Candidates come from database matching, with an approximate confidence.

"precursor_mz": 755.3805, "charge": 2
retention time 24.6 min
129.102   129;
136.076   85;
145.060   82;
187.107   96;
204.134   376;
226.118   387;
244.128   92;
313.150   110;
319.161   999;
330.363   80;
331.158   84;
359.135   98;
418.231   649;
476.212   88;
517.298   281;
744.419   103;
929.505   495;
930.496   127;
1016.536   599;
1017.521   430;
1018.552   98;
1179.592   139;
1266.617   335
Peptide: GSVSYSGQNLVVN[Deamidated]GK, very strong, 99%
Modifications: deamidation on N13; Formula: C64H104N18O24; Share of listed intensity explained: 86%; Backbone bonds with an ion: 10 of 14; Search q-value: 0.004; Order taken from the database: G1-S2, G7-Q8, N9-L10, G14-K15
Assigned peaks:
y2 +GK: 204.134
y3 +N[Deamidated]: 319.161
y4 +V: 418.231
y5 +V: 517.298
y7 +NL: 744.419
y9 +GQ: 929.505
y10 +S: 1016.536
y11 +Y: 1179.592
y12 +S: 1266.617
b2 +GS: 145.060
b3 +V: 244.128
b4 +S: 331.158
y1-H2O: 129.102
y2-NH3: 187.107
b3-H2O: 226.118
b4-H2O: 313.150
b5-H2O: 476.212
immonium Y: 136.076

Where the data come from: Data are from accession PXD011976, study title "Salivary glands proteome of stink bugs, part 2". The sample material stems from Nezara viridula. Conditions of this sample: material: salivary glands; sex and stage: mature female; extract: soluble protein extract, trypsin digest. Digestion was done with trypsin. Data were collected on Q Exactive Plus.